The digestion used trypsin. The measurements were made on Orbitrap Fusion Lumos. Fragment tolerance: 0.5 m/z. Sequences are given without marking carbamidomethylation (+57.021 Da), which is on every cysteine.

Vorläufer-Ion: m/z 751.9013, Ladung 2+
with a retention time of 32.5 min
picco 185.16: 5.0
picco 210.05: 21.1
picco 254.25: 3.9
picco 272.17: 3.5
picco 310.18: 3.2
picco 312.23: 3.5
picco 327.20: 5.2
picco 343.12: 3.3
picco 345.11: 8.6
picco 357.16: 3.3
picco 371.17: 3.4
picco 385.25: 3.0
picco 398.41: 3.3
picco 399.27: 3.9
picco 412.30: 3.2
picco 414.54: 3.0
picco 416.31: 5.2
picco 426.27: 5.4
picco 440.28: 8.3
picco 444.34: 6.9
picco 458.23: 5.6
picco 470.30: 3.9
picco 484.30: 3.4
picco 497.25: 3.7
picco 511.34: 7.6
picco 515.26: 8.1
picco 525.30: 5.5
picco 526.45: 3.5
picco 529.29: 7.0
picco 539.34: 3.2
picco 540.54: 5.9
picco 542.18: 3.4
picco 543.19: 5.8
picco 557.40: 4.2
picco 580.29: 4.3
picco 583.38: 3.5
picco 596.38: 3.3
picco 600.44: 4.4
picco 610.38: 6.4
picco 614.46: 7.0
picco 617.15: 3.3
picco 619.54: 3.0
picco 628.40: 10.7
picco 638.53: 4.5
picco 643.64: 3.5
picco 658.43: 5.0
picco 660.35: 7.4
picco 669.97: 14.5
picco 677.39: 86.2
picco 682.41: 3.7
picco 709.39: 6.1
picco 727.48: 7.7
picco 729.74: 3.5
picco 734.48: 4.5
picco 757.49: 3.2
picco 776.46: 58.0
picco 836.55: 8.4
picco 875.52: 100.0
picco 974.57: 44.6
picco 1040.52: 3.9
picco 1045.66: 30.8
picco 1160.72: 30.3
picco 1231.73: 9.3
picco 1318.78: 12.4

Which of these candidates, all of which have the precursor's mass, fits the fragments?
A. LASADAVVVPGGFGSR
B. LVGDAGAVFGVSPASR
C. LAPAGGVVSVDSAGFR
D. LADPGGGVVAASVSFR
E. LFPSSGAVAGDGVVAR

Answer: A (LASADAVVVPGGFGSR). Matched ions (b and y): 16 for A, 2 for B, 2 for C, 6 for D and 5 for E.

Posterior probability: 99%
Interpreted peaks:
* 185.16 = b2
* 254.25 = b3-H2O
* 272.17 = b3
* 343.12 = b4
* 440.28 = b5-H2O
* 458.23 = b5
* 511.34 = b6-H2O
* 529.29 = b6
* 580.29 = y6
* 600.44 = a7
* 610.38 = b7-H2O
* 628.40 = b7
* 660.35 = y7-NH3
* 677.39 = y7
* 709.39 = b8-H2O
* 727.48 = b8
* 776.46 = y8
* 875.52 = y9
* 974.57 = y10
* 1045.66 = y11
* 1160.72 = y12
* 1231.73 = y13
* 1318.78 = y14